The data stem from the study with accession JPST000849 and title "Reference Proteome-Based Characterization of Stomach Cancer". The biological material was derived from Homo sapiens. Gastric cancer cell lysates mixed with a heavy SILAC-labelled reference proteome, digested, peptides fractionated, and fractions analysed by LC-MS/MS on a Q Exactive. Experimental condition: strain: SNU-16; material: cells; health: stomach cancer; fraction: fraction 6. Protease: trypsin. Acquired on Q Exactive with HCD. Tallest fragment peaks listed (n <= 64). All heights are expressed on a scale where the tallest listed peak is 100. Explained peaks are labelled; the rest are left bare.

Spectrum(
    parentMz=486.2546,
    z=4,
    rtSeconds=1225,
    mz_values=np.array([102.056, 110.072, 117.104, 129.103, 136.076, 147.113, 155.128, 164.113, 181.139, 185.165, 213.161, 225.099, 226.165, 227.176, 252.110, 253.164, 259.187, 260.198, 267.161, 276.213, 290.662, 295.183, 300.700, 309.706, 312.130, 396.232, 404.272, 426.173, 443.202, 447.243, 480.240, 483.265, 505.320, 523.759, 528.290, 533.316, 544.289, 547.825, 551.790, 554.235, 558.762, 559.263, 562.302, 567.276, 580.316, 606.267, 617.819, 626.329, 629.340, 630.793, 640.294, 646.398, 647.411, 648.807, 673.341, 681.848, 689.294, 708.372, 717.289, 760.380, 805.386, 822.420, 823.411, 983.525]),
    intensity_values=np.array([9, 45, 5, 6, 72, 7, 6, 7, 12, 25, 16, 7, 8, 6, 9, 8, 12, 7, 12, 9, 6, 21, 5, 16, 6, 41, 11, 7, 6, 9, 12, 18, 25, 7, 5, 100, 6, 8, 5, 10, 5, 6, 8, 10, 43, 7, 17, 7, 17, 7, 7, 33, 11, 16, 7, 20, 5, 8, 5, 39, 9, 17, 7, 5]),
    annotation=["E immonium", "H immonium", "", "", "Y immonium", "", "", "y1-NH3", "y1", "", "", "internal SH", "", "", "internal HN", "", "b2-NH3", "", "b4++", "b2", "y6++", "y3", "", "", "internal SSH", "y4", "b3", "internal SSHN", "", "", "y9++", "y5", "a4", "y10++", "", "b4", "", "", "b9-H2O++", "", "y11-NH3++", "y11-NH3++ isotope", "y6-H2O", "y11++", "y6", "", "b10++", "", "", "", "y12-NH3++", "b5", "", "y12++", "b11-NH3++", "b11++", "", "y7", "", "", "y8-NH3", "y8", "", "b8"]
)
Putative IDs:
1. LR(+6.02)QEIYSSHNQPSTGGR(+6.02)	0.99
Monoisotopic mass: 1940.9855 Da | Error: +1.9 ppm | Matched intensity: 72% | Cleavages seen: 14 of 16 | Neutral mass: 1940.989 Da